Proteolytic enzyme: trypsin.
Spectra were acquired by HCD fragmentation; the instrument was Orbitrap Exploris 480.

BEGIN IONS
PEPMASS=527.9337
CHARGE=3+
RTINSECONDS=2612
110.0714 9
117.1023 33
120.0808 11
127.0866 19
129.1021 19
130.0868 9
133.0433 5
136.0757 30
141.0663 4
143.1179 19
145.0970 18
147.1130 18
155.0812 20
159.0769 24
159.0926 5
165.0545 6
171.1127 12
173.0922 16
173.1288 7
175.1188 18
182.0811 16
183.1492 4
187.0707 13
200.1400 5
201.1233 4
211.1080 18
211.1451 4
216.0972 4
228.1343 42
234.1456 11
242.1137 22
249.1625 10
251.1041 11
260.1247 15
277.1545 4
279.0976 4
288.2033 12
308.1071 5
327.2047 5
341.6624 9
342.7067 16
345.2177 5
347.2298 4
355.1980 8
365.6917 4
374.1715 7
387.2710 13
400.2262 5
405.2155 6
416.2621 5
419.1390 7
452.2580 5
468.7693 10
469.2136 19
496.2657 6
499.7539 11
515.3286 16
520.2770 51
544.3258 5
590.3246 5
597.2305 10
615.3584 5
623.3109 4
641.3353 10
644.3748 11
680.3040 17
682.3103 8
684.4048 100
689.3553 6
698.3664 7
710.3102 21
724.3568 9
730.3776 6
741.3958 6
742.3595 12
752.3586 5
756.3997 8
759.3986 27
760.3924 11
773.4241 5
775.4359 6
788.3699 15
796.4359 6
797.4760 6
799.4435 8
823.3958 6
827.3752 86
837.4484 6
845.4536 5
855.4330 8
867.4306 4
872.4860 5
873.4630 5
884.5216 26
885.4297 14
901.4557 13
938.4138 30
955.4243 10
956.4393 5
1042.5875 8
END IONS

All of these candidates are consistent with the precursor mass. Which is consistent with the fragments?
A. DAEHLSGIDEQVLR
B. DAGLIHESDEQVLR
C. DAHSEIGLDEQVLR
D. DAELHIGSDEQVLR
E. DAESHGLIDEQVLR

Candidate E. The b and y ions that match come to 12 for A, 10 for B, 13 for C, 10 for D and 15 for E.

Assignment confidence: confident
Peak identities: b9 938.4138; y6 759.3986; a2 159.0769; b7 710.3102; y1 175.1188; y4 515.3286; y3 387.2710; b2 187.0707; y2 288.2033; y5 644.3748; b6 597.2305; immonium H 110.0714; y9 1042.5875; a7 682.3103; y12(2+) 698.3664; y12-18(2+) 689.3553; b8 823.3958; y6-18 741.3958; y7 872.4860; y10(2+) 590.3246
Probable co-eluting peptide: GPLM(ox)MYISK/2 at m/z 528.27, with y1 147.1130; b2 155.0812; y2 234.1456; y3 347.2298; y5 641.3353; y6 788.3699; y7 901.4557